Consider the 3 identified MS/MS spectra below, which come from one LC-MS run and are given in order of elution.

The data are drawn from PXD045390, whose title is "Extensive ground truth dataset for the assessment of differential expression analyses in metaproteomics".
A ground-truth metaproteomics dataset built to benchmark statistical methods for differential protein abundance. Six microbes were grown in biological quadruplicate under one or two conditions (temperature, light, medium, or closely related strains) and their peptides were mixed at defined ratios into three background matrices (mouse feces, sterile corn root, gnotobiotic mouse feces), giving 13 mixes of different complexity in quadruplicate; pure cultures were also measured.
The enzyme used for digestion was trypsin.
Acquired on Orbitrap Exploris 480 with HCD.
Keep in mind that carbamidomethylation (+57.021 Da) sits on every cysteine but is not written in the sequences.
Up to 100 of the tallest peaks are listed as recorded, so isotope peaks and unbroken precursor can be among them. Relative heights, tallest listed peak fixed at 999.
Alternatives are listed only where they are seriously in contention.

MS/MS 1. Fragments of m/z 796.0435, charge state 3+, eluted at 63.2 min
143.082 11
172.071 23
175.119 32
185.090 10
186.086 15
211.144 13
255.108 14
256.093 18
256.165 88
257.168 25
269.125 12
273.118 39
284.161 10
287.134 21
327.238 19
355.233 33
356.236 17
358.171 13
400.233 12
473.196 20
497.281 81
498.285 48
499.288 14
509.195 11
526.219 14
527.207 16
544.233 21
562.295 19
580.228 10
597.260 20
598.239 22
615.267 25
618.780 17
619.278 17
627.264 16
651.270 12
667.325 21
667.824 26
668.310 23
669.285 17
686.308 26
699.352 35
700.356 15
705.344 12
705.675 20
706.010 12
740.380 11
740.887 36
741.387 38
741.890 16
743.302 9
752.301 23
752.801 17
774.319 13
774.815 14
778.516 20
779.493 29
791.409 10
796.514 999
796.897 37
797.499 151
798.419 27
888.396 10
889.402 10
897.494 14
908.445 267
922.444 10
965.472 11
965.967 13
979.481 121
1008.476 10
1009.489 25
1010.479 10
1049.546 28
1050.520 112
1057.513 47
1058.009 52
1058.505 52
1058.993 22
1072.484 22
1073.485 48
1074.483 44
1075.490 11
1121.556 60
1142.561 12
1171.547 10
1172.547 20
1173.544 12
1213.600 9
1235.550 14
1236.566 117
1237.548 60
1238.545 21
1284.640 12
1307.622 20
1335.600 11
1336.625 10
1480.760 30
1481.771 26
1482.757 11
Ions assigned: y1 at 175.119, y5 at 562.295, y6 at 699.352, y7 at 798.419, y8 at 897.494, y10 at 1142.561, y11 at 1213.600, y12 at 1284.640, y14 at 1480.760, y14²⁺ at 740.887, y15²⁺ at 791.409, y18²⁺ at 965.472, y20²⁺ at 1057.513, y20³⁺ at 705.344, b2 at 172.071, b3 at 273.118, b6 at 544.233, b3-H2O at 255.108, b3-NH3 at 256.093, b6-H2O at 526.219, b6-NH3 at 527.207, y6 isotope at 700.356, y20³⁺ isotope at 705.675, y20³⁺ 2nd isotope at 706.010, y14²⁺ isotope at 741.387, y14²⁺ 2nd isotope at 741.890, y18²⁺ isotope at 965.967, y20²⁺ isotope at 1058.009, y20²⁺ 2nd isotope at 1058.505, y14 isotope at 1481.771
Putative peptide: NGTPSSCTTPVAANMVVHTQTGR
Match confidence: very strong, 99%
Modifications: only the fixed ones
Chemical formula: C96H160N32O35S2
Cleavages seen: 14 of 22
Further peaks fit a co-eluting peptide: AALVYGQM[Oxidation]NEPPGAR [z=2] - b2 at 143.082, b3 at 256.165, b4 at 355.233, y5 at 497.281, y10 at 1072.484, y11 at 1235.550

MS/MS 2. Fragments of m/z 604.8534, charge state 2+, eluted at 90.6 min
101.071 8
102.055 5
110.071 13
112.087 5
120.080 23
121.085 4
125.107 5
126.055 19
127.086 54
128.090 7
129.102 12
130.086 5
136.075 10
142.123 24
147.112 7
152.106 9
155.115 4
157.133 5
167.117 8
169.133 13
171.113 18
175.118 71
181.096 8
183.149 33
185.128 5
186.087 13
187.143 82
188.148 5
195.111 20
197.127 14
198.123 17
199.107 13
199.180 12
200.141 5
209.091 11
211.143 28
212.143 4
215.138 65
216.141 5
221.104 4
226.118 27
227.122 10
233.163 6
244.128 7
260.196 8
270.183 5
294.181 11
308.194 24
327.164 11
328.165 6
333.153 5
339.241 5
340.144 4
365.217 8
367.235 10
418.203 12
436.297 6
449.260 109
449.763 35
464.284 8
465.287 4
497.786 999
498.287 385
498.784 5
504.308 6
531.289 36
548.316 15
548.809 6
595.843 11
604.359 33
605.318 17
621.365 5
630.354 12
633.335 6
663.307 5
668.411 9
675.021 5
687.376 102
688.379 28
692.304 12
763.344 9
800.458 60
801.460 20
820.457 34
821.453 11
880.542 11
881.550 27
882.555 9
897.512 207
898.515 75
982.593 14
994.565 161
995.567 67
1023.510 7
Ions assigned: y1 at 175.118, y3 at 418.203, y4 at 531.289, y5 at 630.354, y6 at 687.376, y7 at 800.458, y8 at 897.512, y8²⁺ at 449.260, y9 at 994.565, y9²⁺ at 497.786, b2 at 215.138, b2-H2O at 197.127, b3-H2O at 294.181, a2 at 187.143, parent-H2O²⁺ at 595.843, PP-CO internal at 167.117, LG internal at 171.113, TP-H2O internal at 181.096, PL-CO internal at 183.149, PP internal at 195.111, TP internal at 199.107, PL internal at 211.143, PPL internal at 308.194, PPLG internal at 365.217, PLGV internal at 367.235, PPLGV internal at 464.284, Q immonium at 101.071, R-NH3 immonium at 112.087, a2 isotope at 188.148, b2 isotope at 216.141, y8²⁺ isotope at 449.763, PPLGV internal isotope at 465.287, y9²⁺ isotope at 498.287, y6 isotope at 688.379, y7 isotope at 801.460, y8 isotope at 898.515, y9 isotope at 995.567
Putative peptide: LTPPLGVLQDR
Match confidence: very strong, 99%
Modifications: none
Chemical formula: C54H93N15O16
Cleavages seen: 8 of 10

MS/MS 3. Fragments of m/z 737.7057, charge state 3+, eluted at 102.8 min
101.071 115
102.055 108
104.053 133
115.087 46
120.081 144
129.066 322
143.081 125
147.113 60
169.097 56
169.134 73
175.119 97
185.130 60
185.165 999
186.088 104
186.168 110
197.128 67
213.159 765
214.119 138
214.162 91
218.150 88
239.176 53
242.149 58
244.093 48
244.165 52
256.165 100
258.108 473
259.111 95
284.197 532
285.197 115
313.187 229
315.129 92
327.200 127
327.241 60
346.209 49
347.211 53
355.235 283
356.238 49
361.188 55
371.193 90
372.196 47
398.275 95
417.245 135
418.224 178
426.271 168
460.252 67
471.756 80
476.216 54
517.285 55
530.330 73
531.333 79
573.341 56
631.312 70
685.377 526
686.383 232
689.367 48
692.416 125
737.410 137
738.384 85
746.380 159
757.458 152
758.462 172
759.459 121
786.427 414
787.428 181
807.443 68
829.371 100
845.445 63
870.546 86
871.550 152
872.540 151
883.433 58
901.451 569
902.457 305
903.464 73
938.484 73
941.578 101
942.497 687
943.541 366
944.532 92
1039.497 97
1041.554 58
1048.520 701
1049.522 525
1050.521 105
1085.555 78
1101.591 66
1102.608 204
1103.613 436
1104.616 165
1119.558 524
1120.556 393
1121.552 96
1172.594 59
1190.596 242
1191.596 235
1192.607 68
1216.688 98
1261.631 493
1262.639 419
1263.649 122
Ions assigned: y1 at 175.119, y6 at 689.367, y7 at 746.380, y8 at 845.445, y9 at 942.497, y9²⁺ at 471.756, y10 at 1041.554, y11 at 1172.594, b2 at 186.088, b3 at 315.129, b9 at 829.371, b11 at 1039.497, Q immonium at 101.071, E immonium at 102.055, M immonium at 104.053
Putative peptide: GQEVADTGAPIMVPVGNETLGR
Match confidence: strong, 90%
Modifications: none
Chemical formula: C93H155N27O33S
Cleavages seen: 10 of 21
Further peaks fit a co-eluting peptide: VIAAAFDTPAVGWR [z=2] - b2 at 213.159, b3 at 284.197, b4 at 355.235, b5 at 426.271, y4 at 517.285, b6 at 573.341, y6 at 685.377, y7 at 786.427, y8 at 901.451, y9 at 1048.520, y10 at 1119.558, y11 at 1190.596, y12 at 1261.631